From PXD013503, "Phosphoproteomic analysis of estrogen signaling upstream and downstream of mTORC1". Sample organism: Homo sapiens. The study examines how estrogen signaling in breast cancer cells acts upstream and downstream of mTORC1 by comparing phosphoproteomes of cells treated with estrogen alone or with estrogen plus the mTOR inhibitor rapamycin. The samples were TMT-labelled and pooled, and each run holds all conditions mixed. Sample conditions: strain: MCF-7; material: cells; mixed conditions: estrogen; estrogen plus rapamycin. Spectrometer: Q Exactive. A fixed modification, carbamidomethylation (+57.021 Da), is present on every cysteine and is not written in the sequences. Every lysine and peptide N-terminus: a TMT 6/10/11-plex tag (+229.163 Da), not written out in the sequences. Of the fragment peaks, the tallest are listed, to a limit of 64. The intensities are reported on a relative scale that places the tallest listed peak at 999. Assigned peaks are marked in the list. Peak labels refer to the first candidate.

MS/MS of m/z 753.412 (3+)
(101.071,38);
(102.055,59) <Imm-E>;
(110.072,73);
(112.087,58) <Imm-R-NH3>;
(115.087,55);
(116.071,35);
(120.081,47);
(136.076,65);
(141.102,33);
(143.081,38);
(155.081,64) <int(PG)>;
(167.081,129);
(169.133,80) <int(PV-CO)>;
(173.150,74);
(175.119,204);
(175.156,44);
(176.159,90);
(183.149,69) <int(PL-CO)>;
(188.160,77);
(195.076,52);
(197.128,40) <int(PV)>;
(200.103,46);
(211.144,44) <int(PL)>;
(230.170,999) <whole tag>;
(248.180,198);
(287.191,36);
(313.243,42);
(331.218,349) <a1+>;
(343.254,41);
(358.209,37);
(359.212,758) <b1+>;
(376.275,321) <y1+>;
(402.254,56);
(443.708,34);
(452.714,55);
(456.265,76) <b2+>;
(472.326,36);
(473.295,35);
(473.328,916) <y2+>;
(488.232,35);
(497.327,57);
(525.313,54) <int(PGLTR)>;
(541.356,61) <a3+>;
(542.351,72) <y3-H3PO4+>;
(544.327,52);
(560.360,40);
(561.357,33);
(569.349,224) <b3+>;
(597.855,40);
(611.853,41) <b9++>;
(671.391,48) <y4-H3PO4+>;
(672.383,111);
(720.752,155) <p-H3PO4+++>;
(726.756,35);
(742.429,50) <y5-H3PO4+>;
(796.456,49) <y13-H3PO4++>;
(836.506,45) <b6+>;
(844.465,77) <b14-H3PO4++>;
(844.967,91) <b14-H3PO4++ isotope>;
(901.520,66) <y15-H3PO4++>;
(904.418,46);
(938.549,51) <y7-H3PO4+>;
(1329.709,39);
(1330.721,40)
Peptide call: EPLPGLTREPVAES[Phospho]PK - almost certain
PTMs: phosphorylation on S14; Formula: C92[13C]8H167N22[15N]2O32P; Calculated mass: 2257.2125 Da; Protein match: Leukocyte receptor cluster member 8 (LENG8, Q96PV6); Location: 338-353; Species: Homo sapiens